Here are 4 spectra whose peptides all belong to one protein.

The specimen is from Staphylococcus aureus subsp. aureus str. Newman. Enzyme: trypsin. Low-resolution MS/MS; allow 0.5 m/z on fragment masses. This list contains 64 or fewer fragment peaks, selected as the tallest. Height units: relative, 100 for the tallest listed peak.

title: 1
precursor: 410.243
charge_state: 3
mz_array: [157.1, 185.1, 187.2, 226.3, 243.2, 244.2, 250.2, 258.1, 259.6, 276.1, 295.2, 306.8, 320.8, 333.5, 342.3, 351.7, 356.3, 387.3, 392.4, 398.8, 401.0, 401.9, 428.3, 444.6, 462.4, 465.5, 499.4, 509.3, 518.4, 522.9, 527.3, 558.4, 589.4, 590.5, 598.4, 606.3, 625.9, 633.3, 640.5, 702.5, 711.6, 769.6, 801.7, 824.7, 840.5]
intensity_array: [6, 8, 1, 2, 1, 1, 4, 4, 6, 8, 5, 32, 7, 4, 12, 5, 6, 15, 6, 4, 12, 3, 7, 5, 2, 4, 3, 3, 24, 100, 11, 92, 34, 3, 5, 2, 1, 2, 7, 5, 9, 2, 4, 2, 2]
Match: LADKVIALEEK (confidence 99%)
Ion assignments:
185.1: b2+
258.1: y2-H2O+
276.1: y2+
295.2: y5++
320.8: b6++
351.7: y6++
356.3: b7++
387.3: y3-H2O+
401.0: y7++
428.3: b4+
465.5: y8++
518.4: y4+
522.9: y9++
527.3: b5+
558.4: y10++
589.4: y5+
590.5: y5+ isotope
640.5: b6+
702.5: y6+
711.6: b7+
801.7: y7+
824.7: b8+

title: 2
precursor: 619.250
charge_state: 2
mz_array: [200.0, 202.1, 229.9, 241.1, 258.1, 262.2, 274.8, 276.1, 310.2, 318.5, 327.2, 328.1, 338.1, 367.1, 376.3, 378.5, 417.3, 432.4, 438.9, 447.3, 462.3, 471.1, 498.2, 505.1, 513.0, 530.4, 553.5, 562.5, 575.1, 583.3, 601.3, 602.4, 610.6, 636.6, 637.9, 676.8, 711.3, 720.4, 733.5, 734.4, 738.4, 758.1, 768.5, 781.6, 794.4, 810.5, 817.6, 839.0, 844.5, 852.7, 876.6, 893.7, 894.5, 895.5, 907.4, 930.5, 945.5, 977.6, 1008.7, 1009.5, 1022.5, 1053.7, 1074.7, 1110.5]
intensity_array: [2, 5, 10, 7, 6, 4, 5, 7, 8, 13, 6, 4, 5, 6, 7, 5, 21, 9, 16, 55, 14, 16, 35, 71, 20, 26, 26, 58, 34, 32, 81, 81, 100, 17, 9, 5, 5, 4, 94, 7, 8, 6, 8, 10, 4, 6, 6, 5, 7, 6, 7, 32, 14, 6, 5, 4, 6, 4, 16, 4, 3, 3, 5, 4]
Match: NDDC(+57.02)PC(+57.02)GSGKK (confidence 98%)
Ion assignments:
447.3: y8++
505.1: y9++ or b4+
553.5: y10-H2O++
562.5: y10++
602.4: b5+
610.6: parent-H2O++
636.6: y6+
733.5: y7+
734.4: y7+ isotope
876.6: y8-NH3+
893.7: y8+
894.5: y8+ isotope
945.5: b9-H2O+
1008.7: y9+
1074.7: b10-NH3+

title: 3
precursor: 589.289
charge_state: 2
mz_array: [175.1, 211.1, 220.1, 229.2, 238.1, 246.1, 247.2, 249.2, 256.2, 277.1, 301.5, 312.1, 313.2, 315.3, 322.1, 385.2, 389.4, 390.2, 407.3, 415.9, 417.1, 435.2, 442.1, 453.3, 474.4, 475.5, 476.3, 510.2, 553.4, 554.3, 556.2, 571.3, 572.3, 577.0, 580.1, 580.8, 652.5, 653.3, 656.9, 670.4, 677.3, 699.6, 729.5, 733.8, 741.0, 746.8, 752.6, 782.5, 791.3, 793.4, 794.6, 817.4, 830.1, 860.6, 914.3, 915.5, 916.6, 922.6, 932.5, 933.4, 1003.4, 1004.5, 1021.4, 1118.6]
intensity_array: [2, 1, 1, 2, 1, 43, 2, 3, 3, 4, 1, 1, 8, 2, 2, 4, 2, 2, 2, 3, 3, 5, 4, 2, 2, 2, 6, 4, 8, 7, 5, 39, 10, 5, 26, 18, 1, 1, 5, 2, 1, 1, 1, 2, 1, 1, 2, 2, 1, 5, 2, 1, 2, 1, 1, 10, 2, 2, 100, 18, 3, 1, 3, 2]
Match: RVEGNNFDAR (confidence 99%)
Ion assignments:
175.1: y1+
229.2: y2-NH3+
246.1: y2+
256.2: b2+
385.2: b3+
442.1: b4+
556.2: b5+
580.1: parent-H2O++
793.4: y7+
794.6: y7+ isotope
817.4: b7+
915.5: b8-NH3+
916.6: b8-NH3+ isotope
932.5: b8+
933.4: b8+ isotope
1021.4: y9+

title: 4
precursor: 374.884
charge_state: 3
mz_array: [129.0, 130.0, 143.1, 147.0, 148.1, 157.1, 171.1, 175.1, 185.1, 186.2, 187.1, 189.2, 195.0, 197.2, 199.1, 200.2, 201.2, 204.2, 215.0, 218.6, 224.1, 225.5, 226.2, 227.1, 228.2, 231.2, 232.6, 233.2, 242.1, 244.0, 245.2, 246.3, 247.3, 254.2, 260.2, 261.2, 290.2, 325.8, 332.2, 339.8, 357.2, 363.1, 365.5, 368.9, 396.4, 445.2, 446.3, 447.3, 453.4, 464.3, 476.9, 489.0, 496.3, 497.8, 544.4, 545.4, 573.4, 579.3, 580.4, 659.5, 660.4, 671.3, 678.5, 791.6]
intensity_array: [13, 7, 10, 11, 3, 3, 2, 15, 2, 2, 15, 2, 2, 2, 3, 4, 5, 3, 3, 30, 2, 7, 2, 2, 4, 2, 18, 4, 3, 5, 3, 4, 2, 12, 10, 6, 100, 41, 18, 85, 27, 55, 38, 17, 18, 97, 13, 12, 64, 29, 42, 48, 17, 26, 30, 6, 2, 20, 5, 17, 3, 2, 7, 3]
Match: GIRHDVLNAK (confidence 99%)
Ion assignments:
143.1: a2+
147.0: y1+
171.1: b2+
200.2: y2-H2O+
201.2: y2-NH3+
290.2: b5++
332.2: y3+
339.8: b6++
368.9: parent-H2O+++
396.4: b7++
445.2: y4+
453.4: b8++
464.3: b4+
476.9: y8++
489.0: b9++
544.4: y5+
545.4: y5+ isotope
579.3: b5+
580.4: b5+ isotope
659.5: y6+
678.5: b6+
791.6: b7+

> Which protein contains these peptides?
Protein translocase subunit SecA 1 (secA1, A6QF62).

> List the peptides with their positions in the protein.
LADKVIALEEK (21-31), GIRHDVLNAK (459-468), RVEGNNFDAR (590-599), NDDCPCGSGKK (826-836).

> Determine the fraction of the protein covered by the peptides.
A total of 42 of 843 residues (5%).